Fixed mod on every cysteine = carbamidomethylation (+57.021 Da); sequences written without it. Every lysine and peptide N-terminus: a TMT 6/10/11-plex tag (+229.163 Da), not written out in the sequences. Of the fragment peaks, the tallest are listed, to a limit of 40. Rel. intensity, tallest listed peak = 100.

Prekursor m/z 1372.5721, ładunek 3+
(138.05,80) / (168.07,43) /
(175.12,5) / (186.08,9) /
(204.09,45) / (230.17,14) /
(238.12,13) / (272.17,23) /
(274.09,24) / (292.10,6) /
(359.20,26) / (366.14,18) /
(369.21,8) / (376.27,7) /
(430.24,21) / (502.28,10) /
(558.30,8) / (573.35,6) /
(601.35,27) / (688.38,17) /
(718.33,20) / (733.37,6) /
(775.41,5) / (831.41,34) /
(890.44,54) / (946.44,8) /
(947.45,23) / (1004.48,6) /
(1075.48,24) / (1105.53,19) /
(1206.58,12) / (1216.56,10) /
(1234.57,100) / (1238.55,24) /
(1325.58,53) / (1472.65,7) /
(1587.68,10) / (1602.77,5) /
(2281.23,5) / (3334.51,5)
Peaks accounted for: 175.12 [y1 +R]; 272.17 [y2 +P]; 359.20 [y3 +S]; 430.24 [y4 +A]; 558.30 [y5 +Q]; 718.33 [y6 +C]; 831.41 [y7 +L]; 946.44 [y8 +D]; 1075.48 [y9 +E]; 1238.55 [y10 +Y]; 1325.58 [y11 +S]; 1472.65 [y12 +F]; 1587.68 [y13 +D]; 502.28 [b3 +ASN]; 601.35 [b4 +V]; 688.38 [b5 +S]; 775.41 [b6 +S]; 890.44 [b7 +D]; 947.45 [b8 +G]; 1004.48 [b9 +G]; 1105.53 [b10 +T]; 1234.57 [b11 +E]; 1602.77 [b15]; 1216.56 [b11-H2O]; 573.35 [a4]; 1206.58 [a11]; 369.21 [internal PSAL]; 230.17 [cleaved tag]
First choice: ASNVSSDGGTEPSALVDDNGS[Phospho]EEDFSYEDLCQASPR as its M+1 isotope (prob. 0.85); ASNVSSDGGTEPS[Phospho]ALVDDNGSEEDFSYEDLCQASPR as its M+1 isotope (prob. 0.10)
The site of the modification is ambiguous.
Bonds covered: 23 of 35
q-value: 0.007
Protein match: Spermatogenesis-associated protein 13 (SPATA13, Q96N96)
Protein positions: 94-129
Precursor neutral mass: 4114.694 Da (M+1 peak)
Order taken from the database: A1-N3, P12-L15, V16-E23

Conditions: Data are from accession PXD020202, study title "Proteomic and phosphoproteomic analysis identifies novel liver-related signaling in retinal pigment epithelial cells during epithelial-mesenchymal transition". Derived from Homo sapiens. Urea lysis, reduction/alkylation, trypsin digestion, TMT 10-plex labelling, high-pH reversed-phase fractionation (24 global, 12 Fe3+-IMAC phospho fractions), nano C18 LC on Q Exactive, data-dependent HCD top 12. Recorded for this sample: strain: hiPSC-derived retinal pigment epithelium (from IMR-90 fibroblast iPSCs); material: cells. The protease here was trypsin. Instrument | Q Exactive. Fragment peaks have been charge-reduced to 1+ wherever their charge could be determined.